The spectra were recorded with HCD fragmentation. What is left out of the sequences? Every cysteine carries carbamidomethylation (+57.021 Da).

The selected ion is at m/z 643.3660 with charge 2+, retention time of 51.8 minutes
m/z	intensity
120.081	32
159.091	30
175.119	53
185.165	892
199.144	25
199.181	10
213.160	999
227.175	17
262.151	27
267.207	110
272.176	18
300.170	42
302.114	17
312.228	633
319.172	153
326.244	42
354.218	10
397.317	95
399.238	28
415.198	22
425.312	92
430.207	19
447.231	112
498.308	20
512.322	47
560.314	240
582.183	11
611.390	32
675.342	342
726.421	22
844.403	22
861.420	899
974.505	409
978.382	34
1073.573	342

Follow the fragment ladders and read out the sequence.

Precursor m/z 643.3660, charge 2+, neutral mass 1284.717 Da.

Reading from the C-terminal end, the y series starts at water plus a proton (19.018):
y1 175.119: +156.101 = R
y2 262.151: +87.032 = S
y3 319.172: +57.021 = G
y4 447.231: +128.059 = Q
y5 560.314: +113.083 = L/I
y6 675.342: +115.028 = D
y7 861.420: +186.078 = W
y8 974.505: +113.085 = L/I
y9 1073.573: +99.068 = V
Going from the last y ion to the whole peptide (MH+): 212.15 = perhaps L/I + V (order unknown)

Reading from the N-terminal end, the b series starts at a proton (1.007):
b2 213.160: +212.153 = perhaps L/I + V (order unknown)
b3 312.228: +99.068 = V
b4 425.312: +113.084 = L/I
b5 611.390: +186.078 = W
b6 726.421: +115.031 = D

Together the steps give [212.153]VLWDLQGSR, with each open stretch written as its mass. Each L may be isoleucine.

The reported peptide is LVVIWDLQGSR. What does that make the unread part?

212.153: LV, 212.152 by calculation
The peptide's calculated mass is 1284.719 Da.

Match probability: 99%
Fragment matches:
| m/z | ion |
|---|---|
| 175.119 | y1 |
| 262.151 | y2 |
| 319.172 | y3 |
| 447.231 | y4 |
| 560.314 | y5 |
| 675.342 | y6 |
| 861.420 | y7 |
| 974.505 | y8 |
| 1073.573 | y9 |
| 213.160 | b2 |
| 312.228 | b3 |
| 425.312 | b4 |
| 611.390 | b5 |
| 726.421 | b6 |
| 430.207 | y4-NH3 |
| 185.165 | a2 |
| 397.317 | a4 |
| 199.144 | VV internal |
| 272.176 | IW-CO internal |
| 300.170 | IW internal |
| 302.114 | WD internal |
| 399.238 | VIW internal |
| 415.198 | IWD internal |
| 498.308 | VVIW internal |
| 159.091 | imm W |